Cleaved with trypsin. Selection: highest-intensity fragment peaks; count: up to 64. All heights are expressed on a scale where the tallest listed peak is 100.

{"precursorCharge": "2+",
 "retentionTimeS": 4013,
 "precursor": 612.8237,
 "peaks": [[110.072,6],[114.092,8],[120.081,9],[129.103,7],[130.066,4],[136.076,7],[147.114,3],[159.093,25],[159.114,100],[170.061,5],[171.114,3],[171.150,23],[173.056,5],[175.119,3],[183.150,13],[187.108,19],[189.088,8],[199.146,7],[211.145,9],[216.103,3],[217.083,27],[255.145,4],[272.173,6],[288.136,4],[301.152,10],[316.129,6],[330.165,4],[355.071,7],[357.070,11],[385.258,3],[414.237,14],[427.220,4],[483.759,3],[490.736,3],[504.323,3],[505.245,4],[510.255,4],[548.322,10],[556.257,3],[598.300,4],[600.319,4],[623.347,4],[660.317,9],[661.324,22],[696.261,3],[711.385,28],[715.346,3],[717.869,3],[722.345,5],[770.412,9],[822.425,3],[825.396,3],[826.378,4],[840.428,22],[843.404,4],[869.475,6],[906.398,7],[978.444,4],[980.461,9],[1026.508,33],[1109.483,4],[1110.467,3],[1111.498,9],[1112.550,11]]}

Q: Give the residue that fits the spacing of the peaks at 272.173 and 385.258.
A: The step is 113.085; leucine or isoleucine (L/I) has residue mass 113.084 and matches it.

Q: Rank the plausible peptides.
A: VVWEYYLPR (prob. 0.99)

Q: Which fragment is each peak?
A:
- y1, 175.12
- y2, 272.17
- y3, 385.26
- y4, 548.32
- y5, 711.39
- y6, 840.43
- y7, 1026.51
- b2, 199.15
- y2-NH3, 255.15
- y6-H2O, 822.43
- y7-NH3++, 505.25
- a2, 171.15
- imm. Y, 136.08
- imm. W, 159.09